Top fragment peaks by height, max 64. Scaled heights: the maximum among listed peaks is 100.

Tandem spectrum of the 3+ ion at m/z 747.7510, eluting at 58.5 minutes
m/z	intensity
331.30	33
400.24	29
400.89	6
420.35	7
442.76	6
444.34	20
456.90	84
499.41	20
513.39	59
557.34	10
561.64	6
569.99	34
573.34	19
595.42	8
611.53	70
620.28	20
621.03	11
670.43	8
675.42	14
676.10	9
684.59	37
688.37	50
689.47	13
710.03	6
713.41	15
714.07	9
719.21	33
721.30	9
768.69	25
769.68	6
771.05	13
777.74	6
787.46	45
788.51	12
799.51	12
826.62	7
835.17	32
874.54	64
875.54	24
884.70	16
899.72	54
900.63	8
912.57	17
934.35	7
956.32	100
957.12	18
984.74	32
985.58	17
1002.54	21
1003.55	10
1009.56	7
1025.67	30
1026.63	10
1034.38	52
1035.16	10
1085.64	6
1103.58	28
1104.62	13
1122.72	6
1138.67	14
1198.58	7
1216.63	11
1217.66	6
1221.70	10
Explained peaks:
331.30 → y_3
400.24 → b_4^2+
420.35 → b_1
444.34 → y_4
456.90 → b_5^2+
513.39 → b_6^2+
557.34 → b_2
569.99 → b_7^2+
573.34 → y_5
611.53 → b_8-18^2+
620.28 → b_8^2+
670.43 → b_3
675.42 → b_9-18^2+
684.59 → b_9^2+
688.37 → y_6
689.47 → y_6 isotope
768.69 → b_11-18^2+
787.46 → y_7
788.51 → y_7 isotope
799.51 → b_4
835.17 → b_12^2+
874.54 → y_8
875.54 → y_8 isotope
899.72 → b_13^2+
912.57 → b_5
956.32 → b_14^2+
984.74 → b_15^2+
1002.54 → y_9
1003.55 → y_9 isotope
1034.38 → b_16^2+
1085.64 → y_10-18
1103.58 → y_10
1104.62 → y_10 isotope
1138.67 → b_7
1198.58 → y_11-18
1216.63 → y_11
1217.66 → y_11 isotope
1221.70 → b_8-18
Likeliest peptide: (itraq8)-DHLELILTQSVDEIGVR
Probability correct: 99%
Modified residues: an iTRAQ 8-plex tag on the N-terminus | Precursor error: -0.3 ppm | Intensity explained: 79% | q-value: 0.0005

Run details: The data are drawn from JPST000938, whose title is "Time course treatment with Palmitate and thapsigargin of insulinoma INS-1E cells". The sample was sourced from Rattus rattus. The sample: material: INS-1E insulinoma cells; strain: INS-1E. The digesting enzyme was trypsin. The fragmentation method was CID, and the measurements were made on LTQ Orbitrap Velos. Fragment tolerance: 0.5 m/z.